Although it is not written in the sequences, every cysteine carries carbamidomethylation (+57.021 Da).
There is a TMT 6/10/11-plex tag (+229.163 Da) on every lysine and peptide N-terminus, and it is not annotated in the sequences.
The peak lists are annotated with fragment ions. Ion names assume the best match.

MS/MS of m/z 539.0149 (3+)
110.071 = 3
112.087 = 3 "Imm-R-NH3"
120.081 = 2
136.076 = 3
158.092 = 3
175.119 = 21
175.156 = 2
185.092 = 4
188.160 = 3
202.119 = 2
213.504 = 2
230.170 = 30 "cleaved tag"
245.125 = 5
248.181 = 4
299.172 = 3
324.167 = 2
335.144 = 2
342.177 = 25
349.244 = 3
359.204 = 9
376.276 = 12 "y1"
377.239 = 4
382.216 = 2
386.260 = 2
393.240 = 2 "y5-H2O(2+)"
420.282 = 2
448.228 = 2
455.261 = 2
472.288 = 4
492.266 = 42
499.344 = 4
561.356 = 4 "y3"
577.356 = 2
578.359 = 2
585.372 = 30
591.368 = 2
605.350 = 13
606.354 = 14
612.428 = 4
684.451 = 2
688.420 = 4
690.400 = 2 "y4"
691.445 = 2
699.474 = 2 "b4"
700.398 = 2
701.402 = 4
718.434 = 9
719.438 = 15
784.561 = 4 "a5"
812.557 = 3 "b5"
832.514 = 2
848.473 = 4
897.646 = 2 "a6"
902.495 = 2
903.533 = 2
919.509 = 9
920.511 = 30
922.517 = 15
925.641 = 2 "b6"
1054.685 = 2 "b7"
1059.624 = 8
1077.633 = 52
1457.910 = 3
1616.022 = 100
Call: RILSLLEGQK - 90%
Modifications: only the fixed ones | Precursor mass error: -0.3 ppm | Bond coverage: 5 of 9 | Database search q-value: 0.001 | Source protein: Aldehyde dehydrogenase family 3 member A2 (ALDH3A2, P51648) | Protein positions: 290-299 | Neutral mass: 1614.023 Da

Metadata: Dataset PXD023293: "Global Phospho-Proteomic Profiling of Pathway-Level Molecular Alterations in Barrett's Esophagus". The sample under study is from Homo sapiens. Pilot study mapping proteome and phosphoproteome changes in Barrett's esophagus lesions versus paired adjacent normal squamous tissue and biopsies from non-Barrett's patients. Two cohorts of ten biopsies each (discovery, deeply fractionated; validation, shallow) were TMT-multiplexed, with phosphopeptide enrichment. Recorded for this sample: material: esophageal biopsy; multiplexed: Barrett's esophagus, paired adjacent normal and non-Barrett's control biopsies. For digestion, trypsin was used. These spectra were measured on Q Exactive HF-X. These are deconvoluted peaks, so an ion of higher charge, the precursor included, can appear at its 1+ m/z.